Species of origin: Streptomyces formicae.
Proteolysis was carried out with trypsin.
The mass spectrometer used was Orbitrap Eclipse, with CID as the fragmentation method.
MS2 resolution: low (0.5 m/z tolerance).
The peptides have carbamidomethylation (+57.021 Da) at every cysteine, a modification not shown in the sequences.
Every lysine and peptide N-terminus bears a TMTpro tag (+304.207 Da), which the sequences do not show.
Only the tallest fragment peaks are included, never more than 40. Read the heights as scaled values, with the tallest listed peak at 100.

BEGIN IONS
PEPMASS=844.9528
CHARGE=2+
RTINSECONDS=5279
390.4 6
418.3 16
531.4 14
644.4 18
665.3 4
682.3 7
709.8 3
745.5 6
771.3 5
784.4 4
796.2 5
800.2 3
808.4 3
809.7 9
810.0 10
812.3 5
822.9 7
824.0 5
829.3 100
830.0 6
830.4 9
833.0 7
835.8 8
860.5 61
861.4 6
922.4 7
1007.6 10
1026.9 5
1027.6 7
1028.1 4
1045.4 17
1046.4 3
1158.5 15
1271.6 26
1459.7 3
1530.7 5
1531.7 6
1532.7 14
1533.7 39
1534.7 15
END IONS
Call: LLITDFPSCYR
Match probability: 99%
Modifications: only the fixed ones | Molecular formula: C71[13C]7H122N16[15N]2O21S | Matched intensity: 64% | Bond coverage: 6 of 10 | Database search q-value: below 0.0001 | Protein match: Putative lyase (KY5_8116, A0A291QNL3)
Peak annotations: 682.3 y5 | 829.3 y6 | 1045.4 y8 | 1158.5 y9 | 1271.6 y10 | 418.3 b1 | 531.4 b2 | 644.4 b3 | 745.5 b4 | 860.5 b5 | 1007.6 b6 | 665.3 y5-NH3 | 812.3 y6-NH3 | 390.4 a1 | 835.8 precursor-H2O++ | 861.4 b5 iso1 | 1046.4 y8 iso1